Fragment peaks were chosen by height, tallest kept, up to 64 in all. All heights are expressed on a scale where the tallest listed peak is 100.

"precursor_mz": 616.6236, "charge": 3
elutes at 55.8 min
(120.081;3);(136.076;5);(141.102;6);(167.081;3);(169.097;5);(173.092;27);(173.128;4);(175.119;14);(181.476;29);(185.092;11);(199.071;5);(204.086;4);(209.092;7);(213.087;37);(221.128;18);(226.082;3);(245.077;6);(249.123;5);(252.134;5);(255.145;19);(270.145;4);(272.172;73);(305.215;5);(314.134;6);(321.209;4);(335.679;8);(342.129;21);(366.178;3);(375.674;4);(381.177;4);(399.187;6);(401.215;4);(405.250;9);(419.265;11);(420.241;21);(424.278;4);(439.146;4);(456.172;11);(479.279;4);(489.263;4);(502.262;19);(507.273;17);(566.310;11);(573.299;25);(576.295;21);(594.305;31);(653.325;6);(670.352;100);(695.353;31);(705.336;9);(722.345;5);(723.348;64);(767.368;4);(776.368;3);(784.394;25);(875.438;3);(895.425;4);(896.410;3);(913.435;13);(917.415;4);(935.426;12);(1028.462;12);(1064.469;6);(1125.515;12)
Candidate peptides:
  [TMTpro]-DSSEPDENPATEPR 0.99
Modified residues: a TMTpro tag on the N-terminus; Bond coverage: 13 of 13; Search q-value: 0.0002; Protein's organism: Mus musculus; Observed mass: 1846.849 Da; Stretches of unproven order: none
Ion assignments:
- 141.102: int. PA-CO
- 169.097: int. PA
- 173.092: int. AT
- 175.119: y1
- 185.092: int. PD-CO
- 213.087: int. PD
- 245.077: int. DE
- 252.134: int. PAT-H2O
- 255.145: y2-NH3
- 270.145: int. PAT
- 272.172: y2
- 305.215: cleaved tag
- 314.134: int. SEP
- 335.679: y6²⁺
- 342.129: int. EPD
- 399.187: int. PATE
- 401.215: y3
- 420.241: b1
- 456.172: int. PDEN
- 479.279: a2
- 489.263: b2-H2O
- 502.262: y4
- 507.273: b2
- 566.310: a3
- 573.299: y5
- 576.295: b3-H2O
- 594.305: b3
- 653.325: y6-NH3
- 670.352: y6
- 695.353: a4
- 705.336: b4-H2O
- 723.348: b4
- 767.368: y7-NH3
- 784.394: y7
- 895.425: y8-H2O
- 896.410: y8-NH3
- 913.435: y8
- 917.415: b6-H2O
- 935.426: b6
- 1028.462: y9
- 1064.469: b7
- 1125.515: y10

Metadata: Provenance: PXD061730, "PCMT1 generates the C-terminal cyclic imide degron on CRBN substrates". The study covers Homo sapiens and Mus musculus. Conditions of this sample: run type: fraction series; material: hippocampus; tmt channels: wild type and Crbn knockout mice (4 each); fraction: 4. Peptides were generated by digestion with trypsin. These are HCD spectra acquired on Orbitrap Eclipse.